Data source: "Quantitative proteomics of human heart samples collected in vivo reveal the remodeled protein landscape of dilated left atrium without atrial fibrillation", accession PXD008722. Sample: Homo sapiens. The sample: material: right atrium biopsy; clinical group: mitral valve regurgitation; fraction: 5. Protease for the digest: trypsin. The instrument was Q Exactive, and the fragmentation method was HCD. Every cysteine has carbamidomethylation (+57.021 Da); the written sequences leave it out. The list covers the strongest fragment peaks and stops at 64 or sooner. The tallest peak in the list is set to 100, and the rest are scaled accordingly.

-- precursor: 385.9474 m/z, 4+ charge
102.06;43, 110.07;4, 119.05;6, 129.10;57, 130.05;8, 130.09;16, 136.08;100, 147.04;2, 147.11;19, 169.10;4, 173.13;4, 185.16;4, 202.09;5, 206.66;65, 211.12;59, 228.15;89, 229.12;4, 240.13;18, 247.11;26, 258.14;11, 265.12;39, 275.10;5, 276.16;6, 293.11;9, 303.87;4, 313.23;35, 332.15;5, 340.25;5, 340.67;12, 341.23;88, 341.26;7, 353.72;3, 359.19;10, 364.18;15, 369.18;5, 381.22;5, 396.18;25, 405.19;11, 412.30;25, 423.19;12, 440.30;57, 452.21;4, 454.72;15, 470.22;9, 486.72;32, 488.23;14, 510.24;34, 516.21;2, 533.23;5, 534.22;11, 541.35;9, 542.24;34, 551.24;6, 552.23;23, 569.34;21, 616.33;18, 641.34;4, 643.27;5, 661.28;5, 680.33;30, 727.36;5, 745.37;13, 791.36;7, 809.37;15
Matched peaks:
147.11 y1 +K
276.16 y2 +E
423.19 y3 +M[+15.9949]
552.23 y4 +E
680.33 y5 +K
340.67 y5++
809.37 y6 +E
405.19 y6++
486.72 y7++ +Y
551.24 y8++ +E
228.15 b2 +AR
341.23 b3 +I
440.30 b4 +V
569.34 b5 +E
129.10 y1-H2O
130.09 y1-NH3
258.14 y2-H2O
359.19 y3-CH4SO
488.23 y4-CH4SO
534.22 y4-H2O
616.33 y5-CH4SO
332.15 y5-NH3++
745.37 y6-CH4SO
791.36 y6-H2O
396.18 y6-H2O++
454.72 y7-CH4SO++
542.24 y8-H2O++
211.12 b2-NH3
313.23 a3
412.30 a4
541.35 a5
229.12 int. VE
265.12 int. EY-CO
275.10 int. EY-H2O
293.11 int. EY
102.06 imm E
136.08 imm Y
Proposed peptide: ARIVEYEKEM[+15.9949]EK
Confidence: 99%
Mods: oxidation on M10 | Elemental formula: C66H109N17O23S | Precursor mass error: +0.1 ppm | Bonds covered: 10 of 11 | Taxon: Homo sapiens | Order not shown by the fragments: A1-R2